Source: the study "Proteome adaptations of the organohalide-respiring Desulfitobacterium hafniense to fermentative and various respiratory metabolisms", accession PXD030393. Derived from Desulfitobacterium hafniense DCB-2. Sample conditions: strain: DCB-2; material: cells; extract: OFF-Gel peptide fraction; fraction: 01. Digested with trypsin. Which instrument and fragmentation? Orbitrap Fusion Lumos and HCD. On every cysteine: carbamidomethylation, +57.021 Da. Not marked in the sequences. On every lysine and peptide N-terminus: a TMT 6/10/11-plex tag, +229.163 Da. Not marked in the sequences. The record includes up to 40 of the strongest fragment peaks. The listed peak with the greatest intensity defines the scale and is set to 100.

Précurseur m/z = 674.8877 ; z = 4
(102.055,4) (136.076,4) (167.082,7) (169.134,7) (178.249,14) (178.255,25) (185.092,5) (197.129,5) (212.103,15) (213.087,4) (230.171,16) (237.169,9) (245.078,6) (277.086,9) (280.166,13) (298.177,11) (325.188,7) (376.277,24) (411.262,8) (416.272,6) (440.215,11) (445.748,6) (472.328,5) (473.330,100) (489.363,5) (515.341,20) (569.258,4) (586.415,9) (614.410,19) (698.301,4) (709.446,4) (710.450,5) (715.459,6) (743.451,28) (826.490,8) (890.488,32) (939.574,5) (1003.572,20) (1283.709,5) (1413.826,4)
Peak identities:
102.06  imm(E)
167.08  internal-PS-H2O
185.09  internal-PS
212.10  internal-PN
230.17  whole tag
237.17  y2++
245.08  internal-DE
277.09  internal-EM(+15.99)
280.17  internal-LPS-H2O
298.18  internal-LPS
325.19  internal-LPN
376.28  y1+
411.26  internal-LPSL
416.27  b2+
440.22  internal-PNID
473.33  y2+
515.34  b3+
569.26  internal-PNIDE
586.42  y3+
614.41  b4+
698.30  internal-PNIDEE
715.46  y4+
743.45  b5+
826.49  y5-H2O+
890.49  b6+
939.57  b7-CH4SO+
1003.57  b7+
1283.71  y9+
1413.83  b11+
Putative peptide: VSVVEM(+15.99)LPSLLPNIDEEIPK (firm, 99%)
Modified residues: oxidation on M6 | Molecular formula: C116[13C]8H208N24[15N]2O37S | Mass error: +3.5 ppm | Backbone bonds with an ion: 11 of 19 | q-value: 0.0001 | Measured neutral mass: 2695.522 Da | Order taken from the database: V1-S2, P8-L11, P12-E16